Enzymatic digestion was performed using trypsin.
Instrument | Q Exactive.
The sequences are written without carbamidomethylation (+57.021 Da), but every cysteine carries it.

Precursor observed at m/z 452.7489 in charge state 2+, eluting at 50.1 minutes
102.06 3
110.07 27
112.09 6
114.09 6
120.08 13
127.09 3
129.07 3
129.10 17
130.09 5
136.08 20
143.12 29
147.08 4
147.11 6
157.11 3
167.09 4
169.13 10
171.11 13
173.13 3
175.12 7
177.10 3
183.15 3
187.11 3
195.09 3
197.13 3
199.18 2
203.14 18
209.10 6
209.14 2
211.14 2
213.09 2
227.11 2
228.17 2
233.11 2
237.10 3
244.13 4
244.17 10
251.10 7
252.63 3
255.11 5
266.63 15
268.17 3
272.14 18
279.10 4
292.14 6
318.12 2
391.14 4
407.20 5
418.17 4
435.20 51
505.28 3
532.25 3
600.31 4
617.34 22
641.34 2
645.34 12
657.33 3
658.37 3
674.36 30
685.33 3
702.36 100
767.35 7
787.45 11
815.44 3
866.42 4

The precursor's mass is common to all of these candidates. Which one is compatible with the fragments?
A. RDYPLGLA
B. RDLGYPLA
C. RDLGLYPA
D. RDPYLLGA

(A)
The number of matched b and y ions is 8 for A, 4 for B, 3 for C and 6 for D.

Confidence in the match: firm
Fragment matches: 112.09 is imm. R-NH3, 136.08 is imm. Y, 143.12 is int. LG-CO, 171.11 is int. LG, 183.15 is int. PL-CO, 203.14 is y2, 211.14 is int. PL, 251.10 is int. DY-CO, 255.11 is b2-NH3, 266.63 is b4++, 268.17 is int. PLG, 272.14 is b2, 279.10 is int. DY, 407.20 is a3, 418.17 is b3-NH3, 435.20 is b3, 532.25 is b4, 617.34 is a5, 645.34 is b5, 674.36 is a6, 685.33 is b6-NH3, 702.36 is b6, 787.45 is a7, 815.44 is b7